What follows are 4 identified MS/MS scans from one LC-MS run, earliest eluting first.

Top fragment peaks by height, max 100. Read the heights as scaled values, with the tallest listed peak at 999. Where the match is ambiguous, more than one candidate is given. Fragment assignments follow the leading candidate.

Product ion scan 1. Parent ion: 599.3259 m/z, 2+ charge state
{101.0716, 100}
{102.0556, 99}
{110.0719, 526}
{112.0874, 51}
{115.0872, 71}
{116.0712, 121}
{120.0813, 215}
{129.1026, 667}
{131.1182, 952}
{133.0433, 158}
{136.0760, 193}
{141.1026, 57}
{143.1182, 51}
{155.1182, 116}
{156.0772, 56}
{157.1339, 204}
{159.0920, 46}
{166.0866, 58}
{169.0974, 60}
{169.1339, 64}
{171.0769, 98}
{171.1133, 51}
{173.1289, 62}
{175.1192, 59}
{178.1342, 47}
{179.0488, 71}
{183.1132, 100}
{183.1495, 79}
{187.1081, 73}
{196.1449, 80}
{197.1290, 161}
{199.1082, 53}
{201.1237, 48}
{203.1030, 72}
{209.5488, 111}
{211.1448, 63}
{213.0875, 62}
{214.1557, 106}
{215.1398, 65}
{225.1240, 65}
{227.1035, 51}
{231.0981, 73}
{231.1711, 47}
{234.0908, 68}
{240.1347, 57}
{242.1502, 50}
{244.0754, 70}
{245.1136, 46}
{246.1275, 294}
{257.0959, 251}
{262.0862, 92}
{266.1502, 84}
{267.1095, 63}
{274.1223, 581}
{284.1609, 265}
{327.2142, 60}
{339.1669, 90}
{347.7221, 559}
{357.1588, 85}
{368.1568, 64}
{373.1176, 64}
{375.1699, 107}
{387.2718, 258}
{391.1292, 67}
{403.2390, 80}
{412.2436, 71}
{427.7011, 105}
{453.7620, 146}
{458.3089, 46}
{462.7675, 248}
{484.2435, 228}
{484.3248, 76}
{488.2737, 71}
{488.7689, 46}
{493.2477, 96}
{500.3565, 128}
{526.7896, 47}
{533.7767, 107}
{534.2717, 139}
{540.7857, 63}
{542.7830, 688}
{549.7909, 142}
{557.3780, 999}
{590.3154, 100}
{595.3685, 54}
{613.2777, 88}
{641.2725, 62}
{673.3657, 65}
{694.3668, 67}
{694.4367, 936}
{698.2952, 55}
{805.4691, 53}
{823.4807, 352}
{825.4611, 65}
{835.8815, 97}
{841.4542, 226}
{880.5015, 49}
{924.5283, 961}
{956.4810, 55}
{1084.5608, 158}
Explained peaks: 231.1711 [y2]; 387.2718 [y3]; 500.3565 [y4]; 557.3780 [y5]; 694.4367 [y6]; 347.7221 [y6^2]; 823.4807 [y7]; 412.2436 [y7^2]; 924.5283 [y8]; 462.7675 [y8^2]; 1084.5608 [y9]; 542.7830 [y9^2]; 274.1223 [b2]; 375.1699 [b3]; 641.2725 [b5]; 698.2952 [b6]; 484.2435 [b8^2]; 540.7857 [b9^2]; 805.4691 [y7-H2O]; 403.2390 [y7-H2O^2]; 453.7620 [y8-H2O^2]; 533.7767 [y9-H2O^2]; 534.2717 [y9-NH3^2]; 357.1588 [b3-H2O]; 246.1275 [a2]; 613.2777 [a5]; 590.3154 [prec-H2O^2]; 143.1182 [int GI-CO]; 171.1133 [int GI]; 203.1030 [int TE-CO]; 213.0875 [int TE-H2O]; 231.0981 [int TE]; 234.0908 [int C(+57.02)T-CO]; 244.0754 [int C(+57.02)T-H2O]; 262.0862 [int C(+57.02)T]; 267.1095 [int EH]; 327.2142 [int GIR]; 368.1568 [int TEH]; 373.1176 [int C(+57.02)TE-H2O]; 391.1292 [int C(+57.02)TE]; 102.0556 [immonium E]; 110.0719 [immonium H]; 112.0874 [immonium R-NH3]; 133.0433 [immonium C(cam)]
Potential peptides: {"LC(+57.02)TEHGIRLV": "confident, 99%"}
Precursor error: +3.1 ppm
Cleavages seen: 9 of 9
Observed mass: 1196.637 Da

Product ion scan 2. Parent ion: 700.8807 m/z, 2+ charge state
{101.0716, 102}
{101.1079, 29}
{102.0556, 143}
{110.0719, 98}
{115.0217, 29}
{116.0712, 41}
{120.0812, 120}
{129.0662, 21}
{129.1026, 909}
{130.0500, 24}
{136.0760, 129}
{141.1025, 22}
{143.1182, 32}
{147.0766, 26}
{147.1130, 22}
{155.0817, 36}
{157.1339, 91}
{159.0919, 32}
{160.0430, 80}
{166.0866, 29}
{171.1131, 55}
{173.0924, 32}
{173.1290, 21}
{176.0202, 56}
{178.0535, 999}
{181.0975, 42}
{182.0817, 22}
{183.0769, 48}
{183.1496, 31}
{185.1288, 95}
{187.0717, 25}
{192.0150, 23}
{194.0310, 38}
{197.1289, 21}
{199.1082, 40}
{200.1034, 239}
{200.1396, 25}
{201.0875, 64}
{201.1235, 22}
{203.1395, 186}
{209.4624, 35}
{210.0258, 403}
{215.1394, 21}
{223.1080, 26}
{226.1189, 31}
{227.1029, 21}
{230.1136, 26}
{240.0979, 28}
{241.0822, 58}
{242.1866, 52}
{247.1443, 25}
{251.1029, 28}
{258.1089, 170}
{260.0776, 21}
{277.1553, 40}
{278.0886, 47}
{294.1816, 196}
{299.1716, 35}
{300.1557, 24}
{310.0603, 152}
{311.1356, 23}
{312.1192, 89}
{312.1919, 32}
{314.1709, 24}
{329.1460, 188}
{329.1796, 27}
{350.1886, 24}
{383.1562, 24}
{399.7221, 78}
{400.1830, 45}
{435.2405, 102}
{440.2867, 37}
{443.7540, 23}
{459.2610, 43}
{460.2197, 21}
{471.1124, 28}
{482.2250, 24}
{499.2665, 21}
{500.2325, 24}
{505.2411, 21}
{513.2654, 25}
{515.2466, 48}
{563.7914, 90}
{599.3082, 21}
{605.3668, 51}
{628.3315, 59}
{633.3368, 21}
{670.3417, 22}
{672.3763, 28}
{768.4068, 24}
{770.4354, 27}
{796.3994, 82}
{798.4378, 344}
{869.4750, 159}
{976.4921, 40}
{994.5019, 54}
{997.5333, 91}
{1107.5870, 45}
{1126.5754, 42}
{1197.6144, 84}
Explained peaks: 203.1395 [y2]; 200.1396 [b2]; 329.1796 [b3]; 515.2466 [b5]; 628.3315 [b6]; 350.1886 [b7^2]; 798.4378 [b8]; 399.7221 [b8^2]; 869.4750 [b9]; 435.2405 [b9^2]; 997.5333 [b10]; 499.2665 [b10^2]; 1126.5754 [b11]; 563.7914 [b11^2]; 1197.6144 [b12]; 599.3082 [b12^2]; 185.1288 [y2-H2O]; 513.2654 [y5-H2O]; 101.1079 [a1]; 101.0716 [immonium Q]; 102.0556 [immonium E]
Potential peptides: {"KAEGELAVAQEALA as its M+1 isotope": "confident, 99%"}
Cleavages seen: 10 of 13
Observed mass: 1399.747 Da (M+1 peak)

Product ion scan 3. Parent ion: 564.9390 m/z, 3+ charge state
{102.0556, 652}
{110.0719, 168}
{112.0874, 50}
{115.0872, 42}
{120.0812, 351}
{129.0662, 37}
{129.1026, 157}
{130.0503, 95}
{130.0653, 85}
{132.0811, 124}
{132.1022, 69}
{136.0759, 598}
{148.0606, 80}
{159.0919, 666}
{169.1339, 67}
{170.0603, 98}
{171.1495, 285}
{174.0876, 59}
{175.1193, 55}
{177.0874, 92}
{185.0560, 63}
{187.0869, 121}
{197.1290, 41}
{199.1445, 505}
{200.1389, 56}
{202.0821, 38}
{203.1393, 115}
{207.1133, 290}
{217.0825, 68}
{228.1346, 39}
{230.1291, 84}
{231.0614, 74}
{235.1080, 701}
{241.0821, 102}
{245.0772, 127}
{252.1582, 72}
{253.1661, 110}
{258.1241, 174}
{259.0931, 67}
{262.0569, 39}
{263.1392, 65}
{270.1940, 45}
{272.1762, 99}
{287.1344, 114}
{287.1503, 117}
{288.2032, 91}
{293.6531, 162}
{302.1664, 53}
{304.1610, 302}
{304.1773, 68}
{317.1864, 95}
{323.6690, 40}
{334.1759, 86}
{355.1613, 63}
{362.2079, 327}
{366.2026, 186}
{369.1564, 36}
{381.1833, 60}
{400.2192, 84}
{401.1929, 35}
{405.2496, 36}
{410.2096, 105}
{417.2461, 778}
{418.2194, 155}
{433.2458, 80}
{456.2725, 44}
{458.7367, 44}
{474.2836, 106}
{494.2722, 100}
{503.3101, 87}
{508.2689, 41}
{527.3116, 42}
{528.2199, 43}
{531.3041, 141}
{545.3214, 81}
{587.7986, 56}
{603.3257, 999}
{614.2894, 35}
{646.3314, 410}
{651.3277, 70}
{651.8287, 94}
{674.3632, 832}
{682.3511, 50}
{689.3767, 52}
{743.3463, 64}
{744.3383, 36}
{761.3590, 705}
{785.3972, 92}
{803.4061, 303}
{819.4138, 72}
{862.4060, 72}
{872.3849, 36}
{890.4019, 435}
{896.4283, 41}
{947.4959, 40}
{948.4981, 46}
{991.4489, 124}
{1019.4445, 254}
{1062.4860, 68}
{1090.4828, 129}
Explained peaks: 148.0606 [y1]; 304.1610 [y2]; 417.2461 [y3]; 603.3257 [y4]; 302.1664 [y4^2]; 674.3632 [y5]; 803.4061 [y6]; 304.1773 [b2]; 418.2194 [b3]; 531.3041 [b4]; 646.3314 [b5]; 323.6690 [b5^2]; 761.3590 [b6]; 381.1833 [b6^2]; 890.4019 [b7]; 1019.4445 [b8]; 1090.4828 [b9]; 130.0503 [y1-H2O]; 287.1344 [y2-NH3]; 400.2192 [y3-NH3]; 293.6531 [y4-NH3^2]; 785.3972 [y6-H2O]; 287.1503 [b2-NH3]; 401.1929 [b3-NH3]; 743.3463 [b6-H2O]; 744.3383 [b6-NH3]; 872.3849 [b7-H2O]; 503.3101 [a4]; 862.4060 [a7]; 991.4489 [a8]; 1062.4860 [a9]; 200.1389 [int NL-CO]; 217.0825 [int DE-CO]; 228.1346 [int NL]; 230.1291 [int AW-CO]; 231.0614 [int DD]; 241.0821 [int EE-H2O]; 245.0772 [int DE]; 258.1241 [int AW]; 259.0931 [int EE]; 270.1940 [int IR]; 456.2725 [int WIR]; 527.3116 [int AWIR]; 102.0556 [immonium E]; 112.0874 [immonium R-NH3]; 120.0812 [immonium F]; 159.0919 [immonium W]
Potential peptides: {"FRNLDDEEAWIRE": "confident, 99%"}
Precursor error: +2.8 ppm
Cleavages seen: 11 of 12
Observed mass: 1691.795 Da

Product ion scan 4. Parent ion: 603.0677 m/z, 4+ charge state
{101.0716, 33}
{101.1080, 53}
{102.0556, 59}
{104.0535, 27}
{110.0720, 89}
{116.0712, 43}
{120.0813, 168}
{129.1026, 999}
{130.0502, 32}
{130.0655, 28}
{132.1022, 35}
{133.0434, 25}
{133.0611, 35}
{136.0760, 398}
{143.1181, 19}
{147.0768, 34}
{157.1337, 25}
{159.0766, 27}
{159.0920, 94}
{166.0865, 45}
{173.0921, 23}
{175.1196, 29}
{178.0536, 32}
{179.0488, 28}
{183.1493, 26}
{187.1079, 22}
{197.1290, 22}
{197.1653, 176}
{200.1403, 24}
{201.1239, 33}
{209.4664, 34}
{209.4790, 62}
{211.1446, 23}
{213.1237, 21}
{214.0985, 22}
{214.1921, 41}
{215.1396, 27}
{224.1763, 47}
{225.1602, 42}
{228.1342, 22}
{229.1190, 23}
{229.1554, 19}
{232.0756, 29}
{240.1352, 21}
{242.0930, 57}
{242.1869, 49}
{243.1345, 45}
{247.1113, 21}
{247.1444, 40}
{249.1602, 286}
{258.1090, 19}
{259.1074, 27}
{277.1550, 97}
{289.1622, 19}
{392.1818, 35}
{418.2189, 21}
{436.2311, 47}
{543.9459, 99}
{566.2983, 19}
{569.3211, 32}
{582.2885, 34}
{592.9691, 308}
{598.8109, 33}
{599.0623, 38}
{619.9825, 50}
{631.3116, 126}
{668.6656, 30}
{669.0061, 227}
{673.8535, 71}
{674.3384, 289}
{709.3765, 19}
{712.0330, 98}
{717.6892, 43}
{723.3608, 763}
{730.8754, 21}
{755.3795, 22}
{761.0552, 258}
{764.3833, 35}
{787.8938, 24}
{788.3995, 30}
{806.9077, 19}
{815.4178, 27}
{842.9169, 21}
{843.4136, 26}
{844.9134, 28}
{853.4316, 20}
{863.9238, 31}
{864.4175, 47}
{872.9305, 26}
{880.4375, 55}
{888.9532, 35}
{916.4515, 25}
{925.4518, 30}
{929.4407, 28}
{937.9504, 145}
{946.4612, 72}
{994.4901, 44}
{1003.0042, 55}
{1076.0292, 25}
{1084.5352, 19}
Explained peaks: 166.0865 [y1]; 436.2311 [y3]; 569.3211 [y8^2]; 853.4316 [y13^2]; 888.9532 [y14^2]; 592.9691 [y14^3]; 946.4612 [y15^2]; 631.3116 [y15^3]; 1003.0042 [y16^2]; 669.0061 [y16^3]; 1084.5352 [y17^2]; 723.3608 [y17^3]; 761.0552 [y18^3]; 242.1869 [b2]; 788.3995 [b13^2]; 418.2189 [y3-H2O]; 673.8535 [y10-NH3^2]; 730.8754 [y11-NH3^2]; 787.8938 [y12-NH3^2]; 844.9134 [y13-NH3^2]; 880.4375 [y14-NH3^2]; 937.9504 [y15-NH3^2]; 994.4901 [y16-NH3^2]; 1076.0292 [y17-NH3^2]; 224.1763 [b2-H2O]; 225.1602 [b2-NH3]; 101.1080 [a1]; 214.1921 [a2]; 598.8109 [prec-NH3^4]; 201.1239 [int ID-CO]; 229.1190 [int ID]; 249.1602 [int IY-CO]; 277.1550 [int IY]; 392.1818 [int YID]; 102.0556 [immonium E]; 120.0813 [immonium F]; 136.0760 [immonium Y]; 599.0623 [prec-NH3^4 13C]
Potential peptides: {"KIYIDANNNPERFLRENRF": "confident, 99%"}
Precursor error: +2.8 ppm
Cleavages seen: 10 of 18
Observed mass: 2408.242 Da

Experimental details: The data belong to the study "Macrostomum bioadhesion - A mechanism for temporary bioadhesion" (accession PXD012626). Organism: Macrostomum lignano. The sample: strain: DV1; material: tail tissue; extract: deglycosylated. The proteins had been digested by Lys-N. Fragment spectra were generated by HCD and measured on Q Exactive.